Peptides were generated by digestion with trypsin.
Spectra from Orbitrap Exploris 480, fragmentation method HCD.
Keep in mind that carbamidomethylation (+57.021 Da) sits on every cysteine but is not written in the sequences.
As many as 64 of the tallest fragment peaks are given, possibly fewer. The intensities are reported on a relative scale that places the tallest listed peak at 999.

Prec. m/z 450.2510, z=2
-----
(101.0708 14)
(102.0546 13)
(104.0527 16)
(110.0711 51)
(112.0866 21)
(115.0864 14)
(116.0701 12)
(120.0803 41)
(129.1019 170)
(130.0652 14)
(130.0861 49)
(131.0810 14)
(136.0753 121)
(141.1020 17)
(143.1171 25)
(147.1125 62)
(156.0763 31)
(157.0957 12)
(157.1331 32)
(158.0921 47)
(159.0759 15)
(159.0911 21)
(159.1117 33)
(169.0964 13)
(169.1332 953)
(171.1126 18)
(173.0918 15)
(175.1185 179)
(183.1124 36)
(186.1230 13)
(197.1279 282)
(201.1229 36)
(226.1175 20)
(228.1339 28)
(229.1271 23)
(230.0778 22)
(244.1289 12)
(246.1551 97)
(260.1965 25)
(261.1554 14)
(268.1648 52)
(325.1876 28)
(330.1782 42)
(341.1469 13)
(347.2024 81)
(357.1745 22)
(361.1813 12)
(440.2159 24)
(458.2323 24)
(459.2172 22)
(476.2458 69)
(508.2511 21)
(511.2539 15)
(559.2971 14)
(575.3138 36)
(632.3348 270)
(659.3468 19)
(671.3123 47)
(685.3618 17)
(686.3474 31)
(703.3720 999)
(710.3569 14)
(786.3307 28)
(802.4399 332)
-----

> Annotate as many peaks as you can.
* 703.3720 = y7
* 169.1332 = a2
* 802.4399 = y8
* 197.1279 = b2
* 632.3348 = y6
* 175.1185 = y1
* 129.1019 = int. GV-CO
* 246.1551 = y2
* 347.2024 = y3
* 476.2458 = y4
* 268.1648 = b3
* 158.0921 = y1-NH3
* 330.1782 = y3-NH3
* 575.3138 = y5
* 686.3474 = y7-NH3
* 325.1876 = b4
* 228.1339 = int. VAG
* 143.1171 = int. VA-CO
* 458.2323 = y4-H2O
* 229.1271 = y2-NH3
* 459.2172 = y4-NH3
* 357.1745 = int. AGVE
* 112.0866 = imm. R-NH3
* 171.1126 = int. VA
* 685.3618 = y7-H2O
* 173.0918 = int. TA
* 102.0546 = imm. E
* 157.0957 = int. GV

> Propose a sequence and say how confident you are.
PVAGVETAR
Certainty: almost certain, 99%